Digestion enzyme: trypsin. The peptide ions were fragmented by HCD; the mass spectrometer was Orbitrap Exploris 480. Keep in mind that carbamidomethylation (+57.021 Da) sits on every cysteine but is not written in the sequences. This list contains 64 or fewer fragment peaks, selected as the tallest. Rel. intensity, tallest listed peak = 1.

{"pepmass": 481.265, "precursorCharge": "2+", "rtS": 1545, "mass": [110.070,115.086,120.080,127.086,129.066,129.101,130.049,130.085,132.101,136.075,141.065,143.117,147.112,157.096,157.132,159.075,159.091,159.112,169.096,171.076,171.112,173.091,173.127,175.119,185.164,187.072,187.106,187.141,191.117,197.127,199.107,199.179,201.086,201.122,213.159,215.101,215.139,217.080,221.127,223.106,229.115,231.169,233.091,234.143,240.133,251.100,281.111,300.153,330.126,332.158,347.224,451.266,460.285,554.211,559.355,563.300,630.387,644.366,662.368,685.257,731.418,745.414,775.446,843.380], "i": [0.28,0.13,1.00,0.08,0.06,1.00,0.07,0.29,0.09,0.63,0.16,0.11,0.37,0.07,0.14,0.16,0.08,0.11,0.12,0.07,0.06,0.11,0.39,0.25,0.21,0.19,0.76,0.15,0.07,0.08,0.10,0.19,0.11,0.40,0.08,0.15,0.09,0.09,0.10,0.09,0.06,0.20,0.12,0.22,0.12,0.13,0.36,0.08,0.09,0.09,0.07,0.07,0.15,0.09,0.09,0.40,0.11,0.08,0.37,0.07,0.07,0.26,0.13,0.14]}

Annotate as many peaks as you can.
y1-18 129.101
y1-17 130.085
y1 147.112
a2 159.075
b2 187.072
y2 234.143
b3 300.153
y3 347.224
y5 563.300
y6-18 644.366
y6 662.368
y7 775.446

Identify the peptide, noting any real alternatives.
ADIVSEISK
Posterior probability: 0.99
Not ruled out: none close

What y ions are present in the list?
y1, y2, y3, y5, y6 and y7.

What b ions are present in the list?
b2 and b3.

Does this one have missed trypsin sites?
No, none.